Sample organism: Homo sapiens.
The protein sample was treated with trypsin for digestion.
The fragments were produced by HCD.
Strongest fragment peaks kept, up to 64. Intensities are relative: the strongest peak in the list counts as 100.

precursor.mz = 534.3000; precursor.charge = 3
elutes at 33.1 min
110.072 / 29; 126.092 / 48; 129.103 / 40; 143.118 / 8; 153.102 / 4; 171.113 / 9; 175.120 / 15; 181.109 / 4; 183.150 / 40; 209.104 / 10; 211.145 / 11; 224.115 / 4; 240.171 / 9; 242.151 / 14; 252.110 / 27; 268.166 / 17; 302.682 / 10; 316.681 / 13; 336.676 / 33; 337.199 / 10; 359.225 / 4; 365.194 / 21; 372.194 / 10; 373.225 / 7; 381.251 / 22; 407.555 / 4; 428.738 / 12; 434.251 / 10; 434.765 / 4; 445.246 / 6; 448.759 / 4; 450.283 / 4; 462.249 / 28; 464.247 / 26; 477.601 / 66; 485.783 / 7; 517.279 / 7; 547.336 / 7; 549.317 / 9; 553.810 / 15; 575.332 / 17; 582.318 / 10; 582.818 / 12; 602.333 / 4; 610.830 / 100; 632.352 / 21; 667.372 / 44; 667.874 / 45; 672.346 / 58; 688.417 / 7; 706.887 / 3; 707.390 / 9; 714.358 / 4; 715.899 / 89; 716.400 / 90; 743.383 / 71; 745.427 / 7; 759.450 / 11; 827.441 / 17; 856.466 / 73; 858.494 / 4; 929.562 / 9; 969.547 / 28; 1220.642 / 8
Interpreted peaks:
| m/z | ion |
|---|---|
| 175.120 | y1 +R |
| 464.247 | y4 +STT |
| 672.346 | y6 +HA |
| 336.676 | y6²⁺ |
| 743.383 | y7 +A |
| 372.194 | y7²⁺ |
| 856.466 | y8 +L |
| 428.738 | y8²⁺ |
| 969.547 | y9 +I |
| 553.810 | y10²⁺ +H |
| 582.318 | y11²⁺ +G |
| 1220.642 | y12 +G |
| 610.830 | y12²⁺ |
| 407.555 | y12³⁺ |
| 667.372 | y13²⁺ +I |
| 715.899 | y14²⁺ +P |
| 477.601 | y14³⁺ |
| 171.113 | b1 +[Acetyl]-K |
| 268.166 | b2 +P |
| 381.251 | b3 +I |
| 632.352 | b6 +GGH |
| 316.681 | b6²⁺ |
| 373.225 | b7²⁺ +I |
| 929.562 | b9 +LA |
| 224.115 | y4-NH3²⁺ |
| 517.279 | y5-H2O |
| 706.887 | y14-H2O²⁺ |
| 707.390 | y14-NH3²⁺ |
| 143.118 | a1 |
| 240.171 | a2 |
| 181.109 | AH-CO internal |
| 183.150 | PI-CO internal |
| 209.104 | AH internal |
| 211.145 | PI internal |
| 252.110 | GGH internal |
| 365.194 | IGGH internal |
| 462.249 | PIGGH internal |
| 575.332 | PIGGHI internal |
| 110.072 | immonium H |
| 582.818 | y11²⁺+i |
| 667.874 | y13²⁺+i |
| 716.400 | y14²⁺+i |
Interpretation: [Acetyl]-KPIGGHILAHASTTR
Posterior probability: 0.85
Lower-ranked matches: K[Acetyl]PIGGHILAHASTTR 0.05
The fragments leave the site open.
PTMs: acetylation on the N-terminus
Chemical formula: C70H117N23O20
Precursor error: -4.0 ppm
Bond coverage: 11 of 14
From protein: Meiotic recombination protein DMC1/LIM15 homolog (DMC1, Q14565)
Position in protein: 286-300